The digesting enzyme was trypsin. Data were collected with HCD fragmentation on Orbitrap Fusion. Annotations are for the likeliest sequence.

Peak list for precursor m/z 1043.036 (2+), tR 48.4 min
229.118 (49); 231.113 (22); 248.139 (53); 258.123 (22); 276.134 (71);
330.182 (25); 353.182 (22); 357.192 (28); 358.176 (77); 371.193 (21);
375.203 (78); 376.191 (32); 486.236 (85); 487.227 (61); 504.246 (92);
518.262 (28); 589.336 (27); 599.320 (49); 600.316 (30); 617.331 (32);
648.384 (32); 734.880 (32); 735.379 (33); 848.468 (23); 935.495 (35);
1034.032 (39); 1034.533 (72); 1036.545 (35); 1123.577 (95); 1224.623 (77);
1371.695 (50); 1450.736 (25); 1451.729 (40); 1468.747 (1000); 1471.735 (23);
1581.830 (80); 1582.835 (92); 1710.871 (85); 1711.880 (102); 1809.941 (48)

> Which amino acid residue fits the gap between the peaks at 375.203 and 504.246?
A residue mass of 129.043, that of glutamate (E), matches the observed gap of 129.043.

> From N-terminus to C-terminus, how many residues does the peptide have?
18 residues.

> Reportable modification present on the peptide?
No, none to report.

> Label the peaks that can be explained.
[(648.384, "y(5)+"), (848.468, "y(7)+"), (935.495, "y(8)+"), (1036.545, "y(9)+"), (1123.577, "y(10)+"), (1224.623, "y(11)+"), (1371.695, "y(12)+"), (1468.747, "y(13)+"), (734.880, "y(13)++"), (1581.830, "y(14)+"), (1710.871, "y(15)+"), (1809.941, "y(16)+"), (276.134, "b(2)+"), (375.203, "b(3)+"), (504.246, "b(4)+"), (617.331, "b(5)+"), (1450.736, "y(13)-H2O+"), (1451.729, "y(13)-NH3+"), (258.123, "b(2)-H2O+"), (357.192, "b(3)-H2O+"), (358.176, "b(3)-NH3+"), (486.236, "b(4)-H2O+"), (599.320, "b(5)-H2O+"), (248.139, "a(2)+"), (589.336, "a(5)+"), (1034.032, "prec-H2O++"), (1034.533, "prec-NH3++"), (229.118, "internal VE"), (735.379, "y(13)++ isotope"), (1582.835, "y(14)+ isotope"), (1711.880, "y(15)+ isotope")]

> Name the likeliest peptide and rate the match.
QFVELPFTSTSAEFNVLR (99%)

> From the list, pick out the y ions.
y5, y7, y8, y9, y10, y11, y12, y13, y14, y15 and y16.